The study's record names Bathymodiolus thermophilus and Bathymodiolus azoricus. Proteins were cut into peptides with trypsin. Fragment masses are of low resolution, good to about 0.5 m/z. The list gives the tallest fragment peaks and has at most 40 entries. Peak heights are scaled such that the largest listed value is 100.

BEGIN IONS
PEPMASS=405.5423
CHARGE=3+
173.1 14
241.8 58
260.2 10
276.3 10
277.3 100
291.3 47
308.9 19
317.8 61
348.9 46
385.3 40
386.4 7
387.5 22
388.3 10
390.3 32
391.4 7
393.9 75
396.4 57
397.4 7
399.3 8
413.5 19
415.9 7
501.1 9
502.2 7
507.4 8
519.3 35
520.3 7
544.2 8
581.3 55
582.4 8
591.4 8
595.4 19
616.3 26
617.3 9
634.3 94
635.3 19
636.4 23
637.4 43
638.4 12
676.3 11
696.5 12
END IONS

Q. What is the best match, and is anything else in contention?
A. {"DRLPVDENTR": "99%"}

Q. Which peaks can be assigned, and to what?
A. y2 (276.3), y3 (390.3), y4 (519.3), y4^2+ (260.2), y5 (634.3), y5^2+ (317.8), y7^2+ (415.9), b3 (385.3), b4^2+ (241.8), b5 (581.3), b5^2+ (291.3), b6 (696.5), b6^2+ (348.9), b7^2+ (413.5), y5-18^2+ (308.9), b3 M+1 (386.4), y3 M+1 (391.4), y4 M+1 (520.3), b5 M+1 (582.4), y5 M+1 (635.3)

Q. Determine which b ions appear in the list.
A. b3, b4, b5, b6 and b7.

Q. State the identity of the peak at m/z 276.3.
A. Ion: y2. m/z: 276.3. Corresponds to the last 2 residues (TR), charge 1+.

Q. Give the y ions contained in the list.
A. y2, y3, y4, y5 and y7.

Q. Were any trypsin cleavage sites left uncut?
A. The missed-cleavage count is 1, with no cut after R2.